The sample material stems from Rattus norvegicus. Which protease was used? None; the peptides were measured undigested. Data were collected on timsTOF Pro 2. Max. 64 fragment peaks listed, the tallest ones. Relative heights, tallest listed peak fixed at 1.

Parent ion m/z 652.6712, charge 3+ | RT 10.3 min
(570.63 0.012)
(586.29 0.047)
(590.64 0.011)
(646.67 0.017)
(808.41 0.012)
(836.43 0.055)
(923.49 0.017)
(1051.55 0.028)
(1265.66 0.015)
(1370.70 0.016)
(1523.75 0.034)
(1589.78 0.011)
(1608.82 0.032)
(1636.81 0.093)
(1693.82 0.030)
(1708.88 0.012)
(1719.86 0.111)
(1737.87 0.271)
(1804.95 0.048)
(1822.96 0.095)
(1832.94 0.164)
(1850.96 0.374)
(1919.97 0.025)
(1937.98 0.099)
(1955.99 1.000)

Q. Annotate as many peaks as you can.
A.
m/z 1370.70: y(12)
m/z 586.29: b(5)
m/z 836.43: b(7)
m/z 923.49: b(8)
m/z 1051.55: b(9)
m/z 1523.75: b(13)
m/z 1636.81: b(14)
m/z 1737.87: b(15)
m/z 1850.96: b(16)
m/z 1719.86: b(15)-H2O
m/z 1832.94: b(16)-H2O
m/z 1608.82: a(14)
m/z 1822.96: a(16)
m/z 646.67: precursor-H2O+++
m/z 1955.99: precursor

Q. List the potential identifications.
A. GEKRDLHSKNKDDLTLS (prob. 99%)

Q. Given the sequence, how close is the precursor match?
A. Calculated m/z: 652.6763; error: -7.9 ppm.